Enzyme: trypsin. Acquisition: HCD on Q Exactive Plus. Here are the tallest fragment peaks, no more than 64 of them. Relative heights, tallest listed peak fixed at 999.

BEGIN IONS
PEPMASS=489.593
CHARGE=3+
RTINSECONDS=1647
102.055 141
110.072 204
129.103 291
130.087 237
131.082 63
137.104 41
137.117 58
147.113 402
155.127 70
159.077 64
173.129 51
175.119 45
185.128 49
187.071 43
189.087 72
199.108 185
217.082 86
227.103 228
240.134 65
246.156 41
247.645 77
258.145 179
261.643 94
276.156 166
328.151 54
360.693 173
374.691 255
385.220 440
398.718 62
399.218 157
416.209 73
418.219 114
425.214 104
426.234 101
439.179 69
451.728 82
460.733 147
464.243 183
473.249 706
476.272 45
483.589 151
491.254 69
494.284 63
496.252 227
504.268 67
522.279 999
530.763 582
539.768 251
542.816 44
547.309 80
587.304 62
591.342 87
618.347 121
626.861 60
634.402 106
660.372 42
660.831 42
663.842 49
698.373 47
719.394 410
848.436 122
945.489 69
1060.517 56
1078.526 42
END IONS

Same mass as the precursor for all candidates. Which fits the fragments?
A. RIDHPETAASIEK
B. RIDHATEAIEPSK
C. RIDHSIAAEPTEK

Result: A, RIDHPETAASIEK. Match counts for b and y ions: 19 for A, 8 for B and 8 for C.

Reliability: 99%
Fragment annotation:
| m/z | ion |
|---|---|
| 102.06 | imm. E |
| 110.07 | imm. H |
| 129.10 | y1-H2O |
| 130.09 | y1-NH3 |
| 131.08 | internal AS-CO |
| 147.11 | y1 |
| 159.08 | internal AS |
| 199.11 | internal PE-CO |
| 227.10 | internal PE |
| 258.15 | y2-H2O |
| 261.64 | b4²⁺ |
| 276.16 | y2 |
| 328.15 | internal PET |
| 374.69 | b6²⁺ |
| 385.22 | b3 |
| 416.21 | b7-H2O²⁺ |
| 425.21 | b7²⁺ |
| 451.73 | b8-H2O²⁺ |
| 460.73 | b8²⁺ |
| 464.24 | y9-H2O²⁺ |
| 473.25 | y9²⁺ |
| 476.27 | y4 |
| 483.59 | precursor-H2O³⁺ |
| 494.28 | a4 |
| 496.25 | b9²⁺ |
| 504.27 | b4-H2O |
| 522.28 | b4 |
| 530.76 | b10-H2O²⁺ |
| 539.77 | b10²⁺ |
| 547.31 | y5 |
| 587.30 | b11-H2O²⁺ |
| 618.35 | y6 |
| 660.83 | b12²⁺ |
| 719.39 | y7 |
| 848.44 | y8 |
| 945.49 | y9 |
| 1060.52 | b10-H2O |
| 1078.53 | b10 |